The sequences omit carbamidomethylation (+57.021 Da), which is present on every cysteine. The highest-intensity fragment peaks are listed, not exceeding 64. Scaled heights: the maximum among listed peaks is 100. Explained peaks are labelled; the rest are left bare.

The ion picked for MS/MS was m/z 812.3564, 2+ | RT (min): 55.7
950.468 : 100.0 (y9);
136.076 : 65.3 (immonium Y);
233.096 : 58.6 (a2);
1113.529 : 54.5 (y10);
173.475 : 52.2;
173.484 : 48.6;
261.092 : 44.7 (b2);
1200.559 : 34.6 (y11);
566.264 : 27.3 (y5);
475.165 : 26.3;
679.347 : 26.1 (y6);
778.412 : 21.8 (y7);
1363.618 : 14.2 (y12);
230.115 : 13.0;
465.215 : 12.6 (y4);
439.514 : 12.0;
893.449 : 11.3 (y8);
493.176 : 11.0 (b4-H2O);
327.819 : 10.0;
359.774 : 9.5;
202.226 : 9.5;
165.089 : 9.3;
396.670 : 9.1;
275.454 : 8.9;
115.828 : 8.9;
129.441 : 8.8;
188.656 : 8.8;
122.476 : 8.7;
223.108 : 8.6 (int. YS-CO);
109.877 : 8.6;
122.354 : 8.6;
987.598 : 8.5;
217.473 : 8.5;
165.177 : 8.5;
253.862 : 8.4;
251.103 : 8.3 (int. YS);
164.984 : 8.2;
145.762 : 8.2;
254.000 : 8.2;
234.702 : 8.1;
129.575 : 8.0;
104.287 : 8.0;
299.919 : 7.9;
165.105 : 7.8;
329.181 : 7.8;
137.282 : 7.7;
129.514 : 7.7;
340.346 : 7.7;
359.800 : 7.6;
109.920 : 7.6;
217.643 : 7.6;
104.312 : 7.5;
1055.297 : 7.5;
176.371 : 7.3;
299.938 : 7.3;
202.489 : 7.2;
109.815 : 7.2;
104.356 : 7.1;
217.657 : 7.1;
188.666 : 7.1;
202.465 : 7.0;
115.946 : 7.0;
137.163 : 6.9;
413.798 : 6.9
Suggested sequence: EMYSYGDVLTCSAK 99%
Modifications: only the fixed ones; Calculated mass: 1622.6956 Da; Mass error: +1.6 ppm; Protein match: Tryptophanase (tnaA, Q729Z3); Location: 247-260; Taxon: Nitratidesulfovibrio vulgaris; Neutral mass: 1622.698 Da

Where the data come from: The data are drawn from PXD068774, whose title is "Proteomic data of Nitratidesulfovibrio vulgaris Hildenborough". The biological source of the sample is Nitratidesulfovibrio vulgaris str. Hildenborough. The sample: strain: Hildenborough DSM 644; material: whole cell pellet; treatment: no sulfamethoxazole; dose: 0 µM; medium: hydrogen, acetate, sulfate; time: day 31, late stationary phase; extract: tryptic digest of crude extract. The proteins underwent trypsin digestion. These are HCD spectra acquired on Orbitrap Fusion.